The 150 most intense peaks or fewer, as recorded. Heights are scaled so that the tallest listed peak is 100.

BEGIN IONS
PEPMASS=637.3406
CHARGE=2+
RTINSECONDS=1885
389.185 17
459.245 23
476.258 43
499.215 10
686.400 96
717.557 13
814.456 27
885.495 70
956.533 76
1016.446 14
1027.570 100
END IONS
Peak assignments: 476.258 -> y4 | 686.400 -> y6 +PI | 814.456 -> y7 +Q | 885.495 -> y8 +A | 956.533 -> y9 +A | 1027.570 -> y10 +A | 389.185 -> b4
Call: M(+15.99)VAAAQPIPGFR
Est. probability: 0.99
Could also be: -
Modified residues: oxidation on M1
Monoisotopic mass: 1272.6649 Da
Precursor error: +1.4 ppm
Backbone bonds with an ion: 6 of 11
Stretches of unproven order: M1-V2, P7-I8, P9-R12

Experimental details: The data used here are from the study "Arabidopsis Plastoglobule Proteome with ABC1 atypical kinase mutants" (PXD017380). Species of origin: Arabidopsis thaliana. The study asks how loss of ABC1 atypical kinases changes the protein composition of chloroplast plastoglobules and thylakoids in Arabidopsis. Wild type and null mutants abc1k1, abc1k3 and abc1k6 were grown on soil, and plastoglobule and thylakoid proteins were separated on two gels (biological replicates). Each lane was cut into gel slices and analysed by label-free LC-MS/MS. Recorded for this sample: strain: Col-0; time: 2.5 weeks growth; medium: soil, 16 hour photoperiod. Proteolysis was carried out with trypsin. The mass spectrometer used for acquisition was Q Exactive.